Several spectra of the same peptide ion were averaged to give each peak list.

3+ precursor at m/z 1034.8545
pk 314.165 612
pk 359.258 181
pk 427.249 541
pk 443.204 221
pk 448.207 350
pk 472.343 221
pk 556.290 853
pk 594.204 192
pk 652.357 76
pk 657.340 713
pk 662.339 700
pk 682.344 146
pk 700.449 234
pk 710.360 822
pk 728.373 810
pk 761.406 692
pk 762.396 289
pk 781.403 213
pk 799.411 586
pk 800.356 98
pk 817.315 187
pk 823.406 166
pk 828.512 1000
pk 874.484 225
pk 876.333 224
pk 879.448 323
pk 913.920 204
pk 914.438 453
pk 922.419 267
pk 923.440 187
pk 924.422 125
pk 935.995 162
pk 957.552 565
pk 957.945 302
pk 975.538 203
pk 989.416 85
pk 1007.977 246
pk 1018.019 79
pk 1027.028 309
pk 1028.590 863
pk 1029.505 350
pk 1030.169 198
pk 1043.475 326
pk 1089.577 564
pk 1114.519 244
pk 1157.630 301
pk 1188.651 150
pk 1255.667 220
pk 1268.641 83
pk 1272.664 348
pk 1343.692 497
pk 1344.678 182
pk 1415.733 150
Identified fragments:
  448.207 y4
  662.339 y6 +TI
  761.406 y7 +V
  874.484 y8 +L
  975.538 y9 +T
  1089.577 y10 +N
  1188.651 y11 +V
  594.204 b7
  876.333 b10 +PGQ
  989.416 b11 +L
  922.419 b19^2
  957.945 b20^2 +A
  657.340 y13-17^2
  913.920 b19-17^2
Candidates, best first:
  DGGYSGGPGQLPHLATTYAAVNTLVTIGSER [high]
Elemental formula: C135H212N38O46
Calculated mass: 3101.5418 Da
Order not fixed by the main ion series: D1-G7, P8-Q10, P12-A19, T26-I27, G28-R31

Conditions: Sample source (organism): Zea mays. Tandem mass spectra were obtained by CID.